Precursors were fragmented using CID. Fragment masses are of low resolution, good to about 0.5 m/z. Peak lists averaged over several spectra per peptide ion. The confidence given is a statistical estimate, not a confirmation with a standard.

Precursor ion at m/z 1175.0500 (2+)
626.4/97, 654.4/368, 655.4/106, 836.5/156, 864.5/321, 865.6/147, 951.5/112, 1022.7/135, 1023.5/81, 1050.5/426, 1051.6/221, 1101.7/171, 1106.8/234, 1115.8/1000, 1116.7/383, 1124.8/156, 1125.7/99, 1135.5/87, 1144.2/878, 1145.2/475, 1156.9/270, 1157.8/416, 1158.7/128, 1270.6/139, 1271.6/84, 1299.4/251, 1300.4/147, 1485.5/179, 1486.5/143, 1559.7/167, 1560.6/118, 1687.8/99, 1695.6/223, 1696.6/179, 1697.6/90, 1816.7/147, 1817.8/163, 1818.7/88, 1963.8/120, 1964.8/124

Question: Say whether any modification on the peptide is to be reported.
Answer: Yes, namely carbamidomethylation on C13.

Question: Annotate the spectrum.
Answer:
1299.4: y10+
1485.5: y12+
1695.6: y14+
654.4: b6+
864.5: b8+
951.5: b9+
1050.5: b10+
1270.6: b12+
1559.7: b14+
1687.8: b15+
1816.7: b16+
1963.8: b17+
1115.8: b19++
836.5: a8+
655.4: b6+ M+1
865.6: b8+ M+1
1051.6: b10+ M+1
1271.6: b12+ M+1
1300.4: y10+ M+1
1486.5: y12+ M+1
1560.6: b14+ M+1
1696.6: y14+ M+1
1817.8: b16+ M+1
1964.8: b17+ M+1

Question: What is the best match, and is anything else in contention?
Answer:
  RGIQAQPISVGYC[+57.0215]EQEFEHT - 0.99

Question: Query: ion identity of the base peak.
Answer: Peak at m/z 1115.8, assigned b19++: the first 19 residues (RGIQAQPISVGYCEQEFEH), charge 2+.

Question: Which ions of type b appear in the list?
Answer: b6, b8, b9, b10, b12, b14, b15, b16, b17 and b19.